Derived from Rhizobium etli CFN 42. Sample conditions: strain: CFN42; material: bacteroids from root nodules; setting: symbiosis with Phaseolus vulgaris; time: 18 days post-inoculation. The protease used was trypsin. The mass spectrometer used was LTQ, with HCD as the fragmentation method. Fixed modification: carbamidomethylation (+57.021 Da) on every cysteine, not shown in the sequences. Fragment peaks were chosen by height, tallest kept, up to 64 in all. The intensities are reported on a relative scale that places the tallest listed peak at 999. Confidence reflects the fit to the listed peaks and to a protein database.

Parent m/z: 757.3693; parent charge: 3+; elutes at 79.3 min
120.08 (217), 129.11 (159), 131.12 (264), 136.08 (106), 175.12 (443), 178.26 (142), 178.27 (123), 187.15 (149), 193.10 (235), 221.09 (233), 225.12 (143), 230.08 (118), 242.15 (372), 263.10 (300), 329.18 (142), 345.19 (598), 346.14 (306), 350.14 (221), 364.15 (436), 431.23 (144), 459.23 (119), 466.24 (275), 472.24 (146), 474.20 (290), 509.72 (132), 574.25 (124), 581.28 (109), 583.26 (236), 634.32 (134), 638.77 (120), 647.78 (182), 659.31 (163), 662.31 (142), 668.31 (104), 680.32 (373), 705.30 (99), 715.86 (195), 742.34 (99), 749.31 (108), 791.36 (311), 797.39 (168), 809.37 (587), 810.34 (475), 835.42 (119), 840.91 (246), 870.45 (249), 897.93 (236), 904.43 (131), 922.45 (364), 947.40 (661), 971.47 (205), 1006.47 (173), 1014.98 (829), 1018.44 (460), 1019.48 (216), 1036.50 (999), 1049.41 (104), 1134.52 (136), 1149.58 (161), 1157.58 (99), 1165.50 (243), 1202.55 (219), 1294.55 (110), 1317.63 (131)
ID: LQSFNSYLCSTVHVNHAHR (prob. 0.99)
Theoretical neutral mass: 2269.0811 Da
Measured neutral mass: 2269.086 Da
Order not shown by the fragments: L1-Q2, C9-V12, H13-V14, N15-H18
Fragment annotation: 120.08 immonium F; 136.08 immonium Y; 175.12 y1; 225.12 b2-17; 242.15 b2; 329.18 b3; 459.23 b4-17; 634.32 y5; 659.31 y11^2; 715.86 y12^2; 797.39 y13^2; 840.91 y14^2; 870.45 y7; 897.93 y15^2; 971.47 y16^2; 1006.47 y17-17^2; 1014.98 y17^2; 1317.63 y11